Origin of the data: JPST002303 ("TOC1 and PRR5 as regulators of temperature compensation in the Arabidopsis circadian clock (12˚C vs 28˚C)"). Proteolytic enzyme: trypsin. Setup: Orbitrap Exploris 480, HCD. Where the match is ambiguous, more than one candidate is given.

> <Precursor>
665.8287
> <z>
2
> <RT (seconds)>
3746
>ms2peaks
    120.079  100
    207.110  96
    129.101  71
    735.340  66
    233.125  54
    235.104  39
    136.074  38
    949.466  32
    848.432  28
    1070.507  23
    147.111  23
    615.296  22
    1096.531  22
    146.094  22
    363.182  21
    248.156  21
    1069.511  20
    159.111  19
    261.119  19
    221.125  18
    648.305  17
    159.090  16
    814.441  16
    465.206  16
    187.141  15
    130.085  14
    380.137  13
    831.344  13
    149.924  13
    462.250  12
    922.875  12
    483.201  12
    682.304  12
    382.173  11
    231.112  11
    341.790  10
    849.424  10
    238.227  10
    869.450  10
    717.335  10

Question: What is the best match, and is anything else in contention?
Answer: SFFTISGEVDTK - 99%

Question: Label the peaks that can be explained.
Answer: y1 (147.111) | y2 (248.156) | y3 (363.182) | y4 (462.250) | y6 (648.305) | y7 (735.340) | y8 (848.432) | y9 (949.466) | y10 (1096.531) | b2 (235.104) | b3 (382.173) | y1-H2O (129.101) | y1-NH3 (130.085) | y7-H2O (717.335) | b4-H2O (465.206) | a2 (207.110) | imm F (120.079)

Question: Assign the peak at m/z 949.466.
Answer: The peak at m/z 949.466 is y9: the last 9 residues (TISGEVDTK), charge 1+.

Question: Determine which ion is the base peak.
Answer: You are looking at imm F at m/z 120.079, which corresponds to the immonium ion of phenylalanine.